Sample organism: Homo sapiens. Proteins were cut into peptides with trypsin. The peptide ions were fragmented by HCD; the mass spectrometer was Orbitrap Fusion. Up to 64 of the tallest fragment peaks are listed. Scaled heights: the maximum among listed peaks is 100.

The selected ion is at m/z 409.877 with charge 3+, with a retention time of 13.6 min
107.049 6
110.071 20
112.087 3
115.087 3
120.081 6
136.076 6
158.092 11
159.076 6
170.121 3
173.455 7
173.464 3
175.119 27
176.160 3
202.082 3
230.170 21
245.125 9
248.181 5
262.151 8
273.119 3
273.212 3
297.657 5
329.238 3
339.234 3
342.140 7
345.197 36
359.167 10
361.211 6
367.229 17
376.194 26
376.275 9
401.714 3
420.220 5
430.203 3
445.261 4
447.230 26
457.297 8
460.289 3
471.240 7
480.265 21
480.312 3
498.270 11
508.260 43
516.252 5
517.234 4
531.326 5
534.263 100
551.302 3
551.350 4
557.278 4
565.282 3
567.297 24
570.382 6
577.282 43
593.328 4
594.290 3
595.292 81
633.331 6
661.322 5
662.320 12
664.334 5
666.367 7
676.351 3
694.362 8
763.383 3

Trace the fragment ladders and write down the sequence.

With a charge of 3+, the precursor at m/z 409.877 amounts to 1226.609 Da as a neutral molecule.

y-ion series, C-terminus onward, starting at 19.018 (water plus a proton):
y1 175.119: +156.101 = R
y2 262.151: +87.032 = S
y3 376.194: +114.043 = N
y4 447.230: +71.036 = A
y5 534.263: +87.033 = S
y6 633.331: +99.068 = V
From the final y ion to the full peptide (MH+): 594.29 = a stretch of undetermined residues

b fragments, read from the N-terminus, starting with one proton (1.007):
b1 345.197: +344.190 = D with the terminal +229.16
b2 508.260: +163.063 = Y
b3 595.292: +87.032 = S
b4 694.362: +99.070 = V

We match the spectrum to (tmt)-DYSVSANSR, calculated mass 1226.609 Da.

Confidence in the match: high, 99%
Peak identities:
175.12 y1
262.15 y2
376.19 y3
447.23 y4
534.26 y5
633.33 y6
345.20 b1
508.26 b2
595.29 b3
694.36 b4
158.09 y1-NH3
245.13 y2-NH3
359.17 y3-NH3
430.20 y4-NH3
516.25 y5-H2O
517.23 y5-NH3
577.28 b3-H2O
676.35 b4-H2O
763.38 b5-H2O
480.27 a2
567.30 a3
666.37 a4
159.08 int SA
202.08 int NS
273.12 int SAN
112.09 Imm-R-NH3
136.08 Imm-Y
230.17 cleaved tag